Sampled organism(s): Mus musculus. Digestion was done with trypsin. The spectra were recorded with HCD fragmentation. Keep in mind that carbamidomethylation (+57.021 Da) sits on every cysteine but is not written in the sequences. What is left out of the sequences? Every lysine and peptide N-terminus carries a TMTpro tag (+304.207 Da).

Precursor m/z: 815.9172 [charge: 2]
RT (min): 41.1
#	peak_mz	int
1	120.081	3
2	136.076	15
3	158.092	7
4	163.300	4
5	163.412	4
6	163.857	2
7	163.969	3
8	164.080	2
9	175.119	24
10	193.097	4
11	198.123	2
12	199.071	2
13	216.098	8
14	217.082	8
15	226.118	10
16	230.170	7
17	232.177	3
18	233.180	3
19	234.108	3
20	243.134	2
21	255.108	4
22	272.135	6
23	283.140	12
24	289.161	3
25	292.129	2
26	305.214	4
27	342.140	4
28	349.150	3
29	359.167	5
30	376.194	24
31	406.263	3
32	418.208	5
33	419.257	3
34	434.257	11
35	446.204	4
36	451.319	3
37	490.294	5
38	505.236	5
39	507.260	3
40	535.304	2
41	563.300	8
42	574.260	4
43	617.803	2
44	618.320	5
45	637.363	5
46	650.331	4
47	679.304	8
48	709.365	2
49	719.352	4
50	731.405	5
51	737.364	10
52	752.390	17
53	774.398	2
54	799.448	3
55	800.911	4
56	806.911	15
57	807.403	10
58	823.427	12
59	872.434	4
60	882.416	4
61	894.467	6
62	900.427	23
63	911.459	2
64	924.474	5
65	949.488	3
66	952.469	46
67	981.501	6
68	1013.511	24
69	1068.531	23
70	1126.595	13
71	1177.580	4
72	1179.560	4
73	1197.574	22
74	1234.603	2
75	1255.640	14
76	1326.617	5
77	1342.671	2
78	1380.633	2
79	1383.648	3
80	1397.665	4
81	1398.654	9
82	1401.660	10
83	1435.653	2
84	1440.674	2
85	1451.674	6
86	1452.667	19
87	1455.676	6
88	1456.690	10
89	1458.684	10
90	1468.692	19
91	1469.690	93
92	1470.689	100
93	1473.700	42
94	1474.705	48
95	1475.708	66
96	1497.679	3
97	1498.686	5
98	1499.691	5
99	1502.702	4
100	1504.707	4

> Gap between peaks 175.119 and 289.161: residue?
The spacing of 114.042 matches asparagine (N), whose residue mass is 114.043.

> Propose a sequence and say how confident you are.
EESSYLLESNR, 99%

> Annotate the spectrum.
{"136.076": "immonium Y", "158.092": "y1-NH3", "175.119": "y1", "272.135": "y2-NH3", "289.161": "y2", "305.214": "whole tag", "359.167": "y3-NH3", "376.194": "y3", "406.263": "a1", "434.257": "b1", "505.236": "y4", "535.304": "a2", "563.300": "b2", "618.320": "y5", "650.331": "b3", "709.365": "a4", "719.352": "b4-H2O", "731.405": "y6", "737.364": "b4", "806.911": "precursor-H2O(2+)", "807.403": "precursor-NH3(2+)", "872.434": "a5", "882.416": "b5-H2O", "894.467": "y7", "900.427": "b5", "981.501": "y8", "1013.511": "b6", "1068.531": "y9", "1126.595": "b7", "1179.560": "y10-H2O", "1197.574": "y10", "1255.640": "b8", "1342.671": "b9"}

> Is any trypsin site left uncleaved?
No.

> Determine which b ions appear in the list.
b1, b2, b3, b4, b5, b6, b7, b8 and b9.

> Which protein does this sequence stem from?
Protein RUFY3 (Rufy3, Q9D394), residues 318 to 328.